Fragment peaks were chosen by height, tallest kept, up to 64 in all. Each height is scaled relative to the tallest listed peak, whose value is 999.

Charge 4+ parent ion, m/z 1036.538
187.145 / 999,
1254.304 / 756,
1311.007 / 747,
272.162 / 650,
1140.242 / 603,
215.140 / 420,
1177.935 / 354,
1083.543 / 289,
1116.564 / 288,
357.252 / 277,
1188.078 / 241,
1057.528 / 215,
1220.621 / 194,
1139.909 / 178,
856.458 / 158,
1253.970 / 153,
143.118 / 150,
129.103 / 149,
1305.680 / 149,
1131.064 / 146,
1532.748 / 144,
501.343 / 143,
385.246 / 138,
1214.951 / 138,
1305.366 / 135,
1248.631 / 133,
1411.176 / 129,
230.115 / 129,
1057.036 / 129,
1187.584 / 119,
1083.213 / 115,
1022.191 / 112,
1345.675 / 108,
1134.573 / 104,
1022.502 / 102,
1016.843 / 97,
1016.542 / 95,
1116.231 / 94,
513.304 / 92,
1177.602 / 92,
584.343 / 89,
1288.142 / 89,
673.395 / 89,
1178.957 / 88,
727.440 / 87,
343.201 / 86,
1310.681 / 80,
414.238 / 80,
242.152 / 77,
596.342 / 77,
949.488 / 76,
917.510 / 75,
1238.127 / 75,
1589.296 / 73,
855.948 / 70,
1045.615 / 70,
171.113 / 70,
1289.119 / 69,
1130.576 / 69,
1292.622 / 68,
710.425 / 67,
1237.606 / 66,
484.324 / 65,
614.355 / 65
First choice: TLGITQLAVAINKMDTVNFSEADYNEMKKMLGDQLLK
Confidence: highly likely, 90%
Modifications: none
Molecular formula: C181H300N46O58S3
Bonds covered: 13 of 36
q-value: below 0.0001
Labelled peaks:
* 129.103 = y1-H2O
* 187.145 = y3++
* 215.140 = b2
* 242.152 = internal-AVA
* 272.162 = b3
* 343.201 = internal-ITQ
* 357.252 = a4
* 385.246 = b4
* 414.238 = internal-TQLA
* 501.343 = y4
* 596.342 = b6-H2O
* 614.355 = b6
* 673.395 = y6
* 727.440 = b7
* 855.948 = y14++
* 917.510 = y8
* 1045.615 = y9
* 1057.036 = y18++
* 1057.528 = y18++ iso1
* 1187.584 = y20++
* 1188.078 = y20++ iso1
* 1214.951 = b33+++

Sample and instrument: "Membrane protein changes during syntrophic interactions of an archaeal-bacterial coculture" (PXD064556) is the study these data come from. Species listed for the study: Nitratidesulfovibrio vulgaris str. Hildenborough and Methanococcus maripaludis S2. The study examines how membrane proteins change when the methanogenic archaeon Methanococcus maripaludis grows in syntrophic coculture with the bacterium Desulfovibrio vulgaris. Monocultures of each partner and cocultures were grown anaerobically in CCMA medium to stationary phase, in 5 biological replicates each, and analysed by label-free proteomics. Recorded for this sample: material: whole cells; medium: CCMA medium, anaerobic, 37 °C; time: stationary phase. Digestion of the proteins employed trypsin. Spectra were acquired by HCD fragmentation; the instrument was Orbitrap Exploris 480.